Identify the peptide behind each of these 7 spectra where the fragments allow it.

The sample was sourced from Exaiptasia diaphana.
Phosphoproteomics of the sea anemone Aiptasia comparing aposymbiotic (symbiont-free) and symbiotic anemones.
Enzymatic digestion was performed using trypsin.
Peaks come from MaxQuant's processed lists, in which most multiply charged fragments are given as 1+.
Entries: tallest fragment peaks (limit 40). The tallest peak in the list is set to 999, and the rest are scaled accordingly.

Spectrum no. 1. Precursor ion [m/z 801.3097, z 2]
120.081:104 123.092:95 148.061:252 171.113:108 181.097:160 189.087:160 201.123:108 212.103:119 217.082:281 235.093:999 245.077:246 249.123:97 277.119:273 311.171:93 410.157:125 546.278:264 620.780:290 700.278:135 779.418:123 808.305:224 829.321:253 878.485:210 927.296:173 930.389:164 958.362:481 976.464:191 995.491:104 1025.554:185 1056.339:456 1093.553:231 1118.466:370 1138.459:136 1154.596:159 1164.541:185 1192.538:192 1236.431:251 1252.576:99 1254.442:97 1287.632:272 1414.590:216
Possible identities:
#1 AVDSS[Phospho]EEEEPTISE (toss-up)
#2 AVDS[Phospho]SEEEEPTISE (toss-up)
Localization is not certain.
Assigned peaks (first sequence):
y1: 148.061
b2: 171.113
int. IS: 201.123
y2-H2O: 217.082
y2: 235.093
y5: 546.278
b7-H3PO4: 700.278
b8-H3PO4: 829.321
b8: 927.296
b9-H3PO4: 958.362
b9: 1056.339
b11-H2O: 1236.431
b11: 1254.442

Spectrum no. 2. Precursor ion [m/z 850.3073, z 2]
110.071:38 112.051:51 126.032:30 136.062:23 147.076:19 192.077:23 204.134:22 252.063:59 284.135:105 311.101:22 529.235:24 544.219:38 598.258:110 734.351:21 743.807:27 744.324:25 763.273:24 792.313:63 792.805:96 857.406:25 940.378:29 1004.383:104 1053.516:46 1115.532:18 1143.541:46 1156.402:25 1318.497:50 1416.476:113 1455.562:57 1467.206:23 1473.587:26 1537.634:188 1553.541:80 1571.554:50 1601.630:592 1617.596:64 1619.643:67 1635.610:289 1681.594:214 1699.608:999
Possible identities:
#1 DAGRES[Phospho]PTM[Oxidation]DMEHQ (likely)
#2 DAGRES[Phospho]P[Oxidation]TMDMEHQ (long shot)
Localization is not certain.
Assigned peaks (first sequence):
imm(H): 110.071
y1: 147.076
y2: 284.135
b5: 529.235
y4: 544.219
b6-H3PO4: 598.258
y13-H3PO4 2+: 743.807
y13 2+: 792.805
y8-CH4SO: 940.378
y8: 1004.383
b10: 1156.402
b12-H3PO4: 1318.497
b12: 1416.476
b13-H3PO4: 1455.562
b13: 1553.541
precursor: 1699.608

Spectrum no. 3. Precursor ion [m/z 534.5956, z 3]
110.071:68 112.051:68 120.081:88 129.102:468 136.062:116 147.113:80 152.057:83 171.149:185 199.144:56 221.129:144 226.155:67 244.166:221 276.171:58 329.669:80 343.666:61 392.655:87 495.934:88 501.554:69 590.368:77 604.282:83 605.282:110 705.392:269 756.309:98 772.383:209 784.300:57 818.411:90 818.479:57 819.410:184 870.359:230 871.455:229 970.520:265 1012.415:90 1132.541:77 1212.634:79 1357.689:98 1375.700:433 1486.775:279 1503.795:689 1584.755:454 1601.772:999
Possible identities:
#1 KYS[Phospho]TSHLDAFKPK (long shot)
#2 KYSTS[Phospho]HLDAFKPK (long shot)
#3 KYST[Phospho]SHLDAFKPK (long shot)
Localization is not certain.
Assigned peaks (first sequence):
imm(H): 110.071
imm(F): 120.081
y1-H2O: 129.102
y1: 147.113
y2-H2O: 226.155
y2: 244.166
b6-H3PO4 2+: 343.666
b6 2+: 392.655
y5: 590.368
y6: 705.392
a6: 756.309
b6: 784.300
y7: 818.479
b8: 1012.415
b10-H3PO4: 1132.541
y11-H3PO4: 1212.634
b12-H3PO4: 1357.689
y12-H3PO4: 1375.700
precursor: 1601.772

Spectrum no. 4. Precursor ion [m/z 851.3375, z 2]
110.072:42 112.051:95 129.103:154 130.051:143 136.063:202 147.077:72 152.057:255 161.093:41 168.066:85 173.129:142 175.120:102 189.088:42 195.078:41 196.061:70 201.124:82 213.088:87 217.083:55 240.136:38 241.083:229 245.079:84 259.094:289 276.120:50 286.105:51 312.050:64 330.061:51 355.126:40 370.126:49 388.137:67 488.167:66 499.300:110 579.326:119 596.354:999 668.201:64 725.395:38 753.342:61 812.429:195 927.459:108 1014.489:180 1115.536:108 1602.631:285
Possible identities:
#1 TSDS[Phospho]DTSDSEPPLNR picked at isotope +1 (very likely)
#2 TS[Phospho]DSDTSDSEPPLNR picked at isotope +1 (long shot)
Localization is not certain.
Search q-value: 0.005
Assigned peaks (first sequence):
a2: 161.093
y1: 175.120
b2: 189.088
int. DT: 217.083
a3: 276.120
b3-H2O: 286.105
b5-H3PO4: 488.167
y4: 499.300
y5-NH3: 579.326
y5: 596.354
y6: 725.395
y7: 812.429
y8: 927.459
y9: 1014.489
y10: 1115.536

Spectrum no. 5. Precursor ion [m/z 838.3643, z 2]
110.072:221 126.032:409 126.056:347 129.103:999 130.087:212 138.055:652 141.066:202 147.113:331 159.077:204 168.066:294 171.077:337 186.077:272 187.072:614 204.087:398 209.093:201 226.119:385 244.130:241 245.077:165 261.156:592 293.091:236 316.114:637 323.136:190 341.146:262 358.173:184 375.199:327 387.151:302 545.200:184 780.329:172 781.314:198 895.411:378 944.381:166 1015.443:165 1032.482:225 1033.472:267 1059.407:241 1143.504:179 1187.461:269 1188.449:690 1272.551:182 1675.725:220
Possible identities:
#1 ADEAQQ[Deamidated]HYDEINNK (likely)
#2 ADEAQ[Deamidated]QHYDEINNK (long shot)
Localization is not certain.
Assigned peaks (first sequence):
imm(H): 110.072
y1-H2O: 129.103
y1-NH3: 130.087
y1: 147.113
a2: 159.077
b2: 187.072
y2-NH3: 244.130
int. DE: 245.077
y2: 261.156
b3: 316.114
y3-NH3: 358.173
y3: 375.199
b4: 387.151
int. Q[Deamidated]HYD: 545.200
b7: 781.314
y7: 895.411
b8: 944.381
y8-NH3: 1015.443
y8: 1032.482
b9: 1059.407
y9-H2O: 1143.504
b10: 1188.449
y10-NH3: 1272.551
precursor: 1675.725

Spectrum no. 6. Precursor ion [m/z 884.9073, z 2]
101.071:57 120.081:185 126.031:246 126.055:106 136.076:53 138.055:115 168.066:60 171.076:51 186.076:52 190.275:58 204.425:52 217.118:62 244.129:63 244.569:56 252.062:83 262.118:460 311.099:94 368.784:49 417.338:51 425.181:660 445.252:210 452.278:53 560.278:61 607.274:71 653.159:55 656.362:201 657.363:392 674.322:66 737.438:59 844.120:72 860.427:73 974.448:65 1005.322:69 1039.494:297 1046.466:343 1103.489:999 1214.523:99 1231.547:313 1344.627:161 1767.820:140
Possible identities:
#1 FNYLQGPQM[Oxidation]NN[Deamidated]GNVR (likely)
#2 FNYLQGP[Oxidation]QMNN[Deamidated]GNVR (long shot)
Localization is not certain.
Assigned peaks (first sequence):
imm(Q): 101.071
imm(F): 120.081
imm(Y): 136.076
b2: 262.118
b3: 425.181
y4: 445.252
y5: 560.278
y6: 674.322
y10-CH4SO: 1039.494
y9: 1046.466
y10: 1103.489
y11-NH3: 1214.523
y11: 1231.547
y12: 1344.627

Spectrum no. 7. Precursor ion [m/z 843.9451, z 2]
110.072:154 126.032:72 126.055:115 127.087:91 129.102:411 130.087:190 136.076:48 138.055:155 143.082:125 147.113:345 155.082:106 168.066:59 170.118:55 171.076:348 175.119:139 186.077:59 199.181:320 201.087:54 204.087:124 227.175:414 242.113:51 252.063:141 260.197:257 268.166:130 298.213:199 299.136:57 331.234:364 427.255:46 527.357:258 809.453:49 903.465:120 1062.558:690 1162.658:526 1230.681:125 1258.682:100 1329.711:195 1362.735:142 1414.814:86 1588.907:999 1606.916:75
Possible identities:
#1 LLAEPERSPS[Phospho]PVALK (likely)
#2 LLAEPERS[Phospho]PSPVALK (long shot)
Localization is not certain.
Assigned peaks (first sequence):
y1-H2O: 129.102
y1-NH3: 130.087
y1: 147.113
a2: 199.181
int. AE: 201.087
b2: 227.175
y2: 260.197
int. PVA: 268.166
b3: 298.213
y3: 331.234
b4: 427.255
y5: 527.357
b7: 809.453
b10-H3PO4: 1062.558
y11-H3PO4: 1162.658
b12-H3PO4: 1258.682
b13-H3PO4: 1329.711
y13-H3PO4: 1362.735